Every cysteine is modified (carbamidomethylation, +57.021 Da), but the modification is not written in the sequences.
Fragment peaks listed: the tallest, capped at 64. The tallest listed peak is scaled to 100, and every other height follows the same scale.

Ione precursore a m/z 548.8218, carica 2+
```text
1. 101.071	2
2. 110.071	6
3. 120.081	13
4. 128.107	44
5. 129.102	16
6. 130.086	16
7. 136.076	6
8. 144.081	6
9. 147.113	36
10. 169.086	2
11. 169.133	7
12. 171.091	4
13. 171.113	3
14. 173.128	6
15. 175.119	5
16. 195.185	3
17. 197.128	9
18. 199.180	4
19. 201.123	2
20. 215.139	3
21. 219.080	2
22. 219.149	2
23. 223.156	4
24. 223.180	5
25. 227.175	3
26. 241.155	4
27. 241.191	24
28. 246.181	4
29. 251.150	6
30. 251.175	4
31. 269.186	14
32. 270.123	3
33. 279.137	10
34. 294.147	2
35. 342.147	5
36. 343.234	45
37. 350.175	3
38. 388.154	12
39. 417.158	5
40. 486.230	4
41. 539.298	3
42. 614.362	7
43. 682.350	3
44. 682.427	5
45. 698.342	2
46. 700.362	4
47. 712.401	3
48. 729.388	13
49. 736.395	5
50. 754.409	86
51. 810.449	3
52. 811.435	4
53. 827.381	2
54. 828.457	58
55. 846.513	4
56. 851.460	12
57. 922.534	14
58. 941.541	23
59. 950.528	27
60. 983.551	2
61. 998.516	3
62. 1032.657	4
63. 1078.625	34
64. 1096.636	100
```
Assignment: [Acetyl]-ILVDRDPVK
Confidence in the match: 85%
Next best: something else, probability 15%
Mods: acetylation on the N-terminus
Chemical formula: C49H85N13O15
Calculated monoisotopic mass: 1095.6288 Da
Explained intensity: 74%
Peak identities:
| m/z | ion |
|---|---|
| 128.107 | a1 |
| 129.102 | y1-H2O |
| 130.086 | y1-NH3 |
| 147.113 | y1 |
| 169.133 | int(PV-CO) |
| 197.128 | int(PV) |
| 241.191 | a2 |
| 246.181 | y2 |
| 251.175 | b2-H2O |
| 269.186 | b2 |
| 343.234 | y3 |
| 486.230 | int(VDRD) |
| 614.362 | y5 |
| 729.388 | y6 |
| 736.395 | b6-H2O |
| 754.409 | b6 |
| 810.449 | y7-H2O |
| 811.435 | y7-NH3 |
| 828.457 | y7 |
| 851.460 | b7 |
| 922.534 | a8 |
| 941.541 | y8 |
| 950.528 | b8 |
| 1096.636 | p |

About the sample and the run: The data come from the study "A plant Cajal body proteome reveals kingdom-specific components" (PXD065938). The sample comes from Nicotiana benthamiana. Sample details: material: leaf nuclear fractions and isolated Cajal bodies; extract: fluorescence-activated sorted nuclei and particles, crosslink reversed; method: label-free, Orbitrap Exploris 480, top20 HCD; pooled peak list. Protease used: trypsin. Where isotope peaks gave a fragment's charge, it was converted to its singly charged m/z.